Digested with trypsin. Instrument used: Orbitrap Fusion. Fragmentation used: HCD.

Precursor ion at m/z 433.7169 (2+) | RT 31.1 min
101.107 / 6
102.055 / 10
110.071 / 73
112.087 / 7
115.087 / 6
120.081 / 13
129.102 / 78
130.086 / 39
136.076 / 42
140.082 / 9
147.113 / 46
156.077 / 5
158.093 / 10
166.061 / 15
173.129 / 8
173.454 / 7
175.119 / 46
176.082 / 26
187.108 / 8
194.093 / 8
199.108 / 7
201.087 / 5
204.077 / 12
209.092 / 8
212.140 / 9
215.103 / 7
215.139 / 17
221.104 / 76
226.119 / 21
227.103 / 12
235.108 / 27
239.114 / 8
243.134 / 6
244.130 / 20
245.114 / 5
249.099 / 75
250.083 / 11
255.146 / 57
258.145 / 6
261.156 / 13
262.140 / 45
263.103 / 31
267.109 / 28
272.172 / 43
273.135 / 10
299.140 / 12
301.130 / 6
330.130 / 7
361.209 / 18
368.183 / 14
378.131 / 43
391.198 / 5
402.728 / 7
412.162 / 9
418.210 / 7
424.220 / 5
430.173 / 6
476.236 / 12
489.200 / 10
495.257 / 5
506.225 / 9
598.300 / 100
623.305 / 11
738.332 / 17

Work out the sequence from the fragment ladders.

Since the precursor at m/z 433.7169 has charge 2+, its neutral mass is 865.419 Da.

y series from the C-terminal end, starting value H2O + H+ (19.018):
y1 147.113: +128.095 = K
y2 262.140: +115.027 = D
y3 361.209: +99.069 = V
y4 476.236: +115.027 = D
y5 623.305: +147.069 = F
y6 738.332: +115.027 = D
From the final y ion to the whole peptide (MH+): 128.09 = K

b ladder (N-terminus first), start = proton (1.007):
b2 244.130: +243.123 = a gap consistent with D + K, or R + S
b3 391.198: +147.068 = F
b4 506.225: +115.027 = D
MH+ - H2O - last b ion: 342.19 = a gap consistent with R + W

The peptide assignment is KDFDVDK, for which the calculated mass is 865.418 Da.

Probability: 99%
Ions assigned: y1-H2O 129.10, y1 147.11, y2 262.14, internal-DFD 378.13, y1-NH3 130.09, b2-H2O 226.12, b2 244.13, y3 361.21, y6 738.33, imm(F) 120.08, b2-NH3 227.10, y4 476.24, y5 623.31, b4-NH3 489.20, b4 506.23, internal-DVD 330.13, a1 101.11, y2-NH3 245.11, b3 391.20